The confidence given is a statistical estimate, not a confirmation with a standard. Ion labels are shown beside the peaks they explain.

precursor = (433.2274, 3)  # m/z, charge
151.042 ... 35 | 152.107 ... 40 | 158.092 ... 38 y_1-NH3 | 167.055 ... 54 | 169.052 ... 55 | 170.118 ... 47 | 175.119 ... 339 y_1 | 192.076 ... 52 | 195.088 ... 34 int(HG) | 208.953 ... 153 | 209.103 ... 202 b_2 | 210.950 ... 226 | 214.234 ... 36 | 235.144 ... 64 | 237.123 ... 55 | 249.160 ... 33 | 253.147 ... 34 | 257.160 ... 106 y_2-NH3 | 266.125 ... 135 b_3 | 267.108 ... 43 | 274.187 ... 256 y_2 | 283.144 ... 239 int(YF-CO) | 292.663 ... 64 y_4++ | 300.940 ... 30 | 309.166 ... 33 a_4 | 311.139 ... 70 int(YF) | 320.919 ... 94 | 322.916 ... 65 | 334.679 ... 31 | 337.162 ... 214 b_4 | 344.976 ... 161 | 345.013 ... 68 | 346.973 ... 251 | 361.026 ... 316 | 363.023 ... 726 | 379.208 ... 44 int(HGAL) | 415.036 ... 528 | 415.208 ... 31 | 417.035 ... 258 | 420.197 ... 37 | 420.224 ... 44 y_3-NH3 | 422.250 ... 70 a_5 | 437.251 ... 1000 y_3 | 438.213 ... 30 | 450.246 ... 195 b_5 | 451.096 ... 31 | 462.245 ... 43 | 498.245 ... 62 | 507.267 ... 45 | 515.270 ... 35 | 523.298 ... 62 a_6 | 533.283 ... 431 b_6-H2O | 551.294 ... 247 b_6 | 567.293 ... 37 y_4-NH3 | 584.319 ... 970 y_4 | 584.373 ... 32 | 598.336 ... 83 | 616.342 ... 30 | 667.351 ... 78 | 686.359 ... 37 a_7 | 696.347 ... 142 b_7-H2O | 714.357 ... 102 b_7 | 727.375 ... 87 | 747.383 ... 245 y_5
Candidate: AHGALTYFYVR
Confidence in the match: very high, 99%
Modifications: none
Molecular formula: C62H88N16O15
Calculated mass: 1296.6615 Da
Matched intensity: 57%
Bonds covered: 9 of 10
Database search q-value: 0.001
Observed mass: 1296.660 Da
Residues the ladder does not order: A1-H2

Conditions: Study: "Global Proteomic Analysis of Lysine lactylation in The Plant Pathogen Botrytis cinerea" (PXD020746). Conditions of this sample: organism: Botrytis cinerea; strain: B05.10; material: mycelium; genotype: wild type; medium: YEPD; extract: anti-lactyllysine enriched tryptic peptides. Proteolysis: trypsin. Fragmentation by HCD; spectra measured on Q Exactive HF.